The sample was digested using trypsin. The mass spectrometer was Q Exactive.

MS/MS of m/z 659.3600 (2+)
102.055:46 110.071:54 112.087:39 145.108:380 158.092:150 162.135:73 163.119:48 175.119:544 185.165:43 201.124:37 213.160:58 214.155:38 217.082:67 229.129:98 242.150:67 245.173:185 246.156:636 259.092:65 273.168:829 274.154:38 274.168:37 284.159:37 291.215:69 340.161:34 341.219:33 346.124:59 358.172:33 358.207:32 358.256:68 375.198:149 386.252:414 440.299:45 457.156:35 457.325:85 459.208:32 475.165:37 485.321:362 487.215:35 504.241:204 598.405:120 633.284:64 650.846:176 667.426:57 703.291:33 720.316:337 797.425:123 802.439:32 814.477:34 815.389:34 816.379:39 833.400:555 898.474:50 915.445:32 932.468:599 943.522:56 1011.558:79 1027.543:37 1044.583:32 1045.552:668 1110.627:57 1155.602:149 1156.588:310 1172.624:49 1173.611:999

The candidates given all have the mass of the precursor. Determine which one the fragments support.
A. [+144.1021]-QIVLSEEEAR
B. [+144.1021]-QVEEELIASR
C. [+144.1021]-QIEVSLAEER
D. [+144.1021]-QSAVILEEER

A, namely [+144.1021]-QIVLSEEEAR. Matched fragment ions of the b and y series: 15 for A, 3 for B, 7 for C and 3 for D.

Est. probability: 99%
Assigned peaks:
102.055,imm E
112.087,imm R-NH3
145.108,intact tag
158.092,y1-NH3+
175.119,y1+
185.165,internal-IV-CO
201.124,internal-LS
213.160,internal-IV
217.082,internal-SE
229.129,y2-NH3+
245.173,a1+
246.156,y2+
259.092,internal-EE
273.168,b1+
346.124,internal-SEE
358.172,y3-NH3+
358.256,a2+
375.198,y3+
386.252,b2+
457.325,a3+
459.208,internal-LSEE
475.165,internal-SEEE
485.321,b3+
487.215,y4-NH3+
504.241,y4+
598.405,b4+
633.284,y5+
650.846,parent-NH3++
667.426,b5-H2O+
703.291,y6-NH3+
720.316,y6+
814.477,b6+
815.389,y7-H2O+
816.379,y7-NH3+
833.400,y7+
915.445,y8-NH3+
932.468,y8+
943.522,b7+
1027.543,y9-H2O+
1045.552,y9+